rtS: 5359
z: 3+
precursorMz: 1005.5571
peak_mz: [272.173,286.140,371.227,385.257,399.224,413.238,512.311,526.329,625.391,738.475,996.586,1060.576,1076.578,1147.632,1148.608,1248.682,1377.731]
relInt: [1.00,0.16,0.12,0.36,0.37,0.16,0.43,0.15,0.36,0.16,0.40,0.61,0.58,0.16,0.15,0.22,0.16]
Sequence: VADLLLLDVAPLSM[Oxidation]GLETAGGVM[Dioxidation]TTLIPR
Assignment confidence: speculative
Other candidates: VADILLLDVAPLSM[Oxidation]GLETAGGVM[Dioxidation]TTLIPR, speculative
The sequence fits with Ile and with Leu.
Interpreted peaks under the best match:
mz,ion
272.173,y2
1076.578,y10
512.311,b5
399.224,b4
385.257,y3
625.391,b6
1248.682,y12
286.140,b3
738.475,b7
1147.632,y11
413.238,internal ADLL
371.227,a4

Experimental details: Sampled organism(s): Dictyostelium discoideum. Digest: trypsin. Instrument: Q Exactive, HCD.